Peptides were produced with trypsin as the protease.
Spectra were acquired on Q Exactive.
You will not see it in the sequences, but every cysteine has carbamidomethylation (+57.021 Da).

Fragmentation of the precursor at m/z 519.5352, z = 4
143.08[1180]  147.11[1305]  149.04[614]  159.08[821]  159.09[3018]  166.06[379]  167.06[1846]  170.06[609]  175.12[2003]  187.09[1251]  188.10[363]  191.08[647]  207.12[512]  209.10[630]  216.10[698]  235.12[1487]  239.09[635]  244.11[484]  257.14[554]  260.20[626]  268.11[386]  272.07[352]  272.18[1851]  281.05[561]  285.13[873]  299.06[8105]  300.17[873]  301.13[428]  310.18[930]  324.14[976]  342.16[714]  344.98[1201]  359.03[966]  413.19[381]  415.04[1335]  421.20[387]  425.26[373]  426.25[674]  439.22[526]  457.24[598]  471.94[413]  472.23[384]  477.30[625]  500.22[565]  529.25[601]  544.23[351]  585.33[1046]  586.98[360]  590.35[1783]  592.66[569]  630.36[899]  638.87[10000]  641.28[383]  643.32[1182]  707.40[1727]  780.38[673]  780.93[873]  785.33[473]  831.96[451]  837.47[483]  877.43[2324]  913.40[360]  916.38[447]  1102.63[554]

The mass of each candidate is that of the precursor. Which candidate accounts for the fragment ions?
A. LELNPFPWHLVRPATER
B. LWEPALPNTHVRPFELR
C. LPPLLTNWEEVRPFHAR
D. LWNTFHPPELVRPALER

D; LWNTFHPPELVRPALER.

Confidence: firm
Matched peaks: 159.09 is imm(W) | 175.12 is y1 | 272.18 is a2 | 300.17 is b2 | 426.25 is y11³⁺ | 471.94 is y12³⁺ | 477.30 is y8²⁺ | 500.22 is NTFH internal | 585.33 is y5 | 590.35 is y10²⁺ | 592.66 is y15³⁺ | 630.36 is y11-NH3²⁺ | 638.87 is y11²⁺ | 707.40 is y12²⁺ | 780.93 is y13²⁺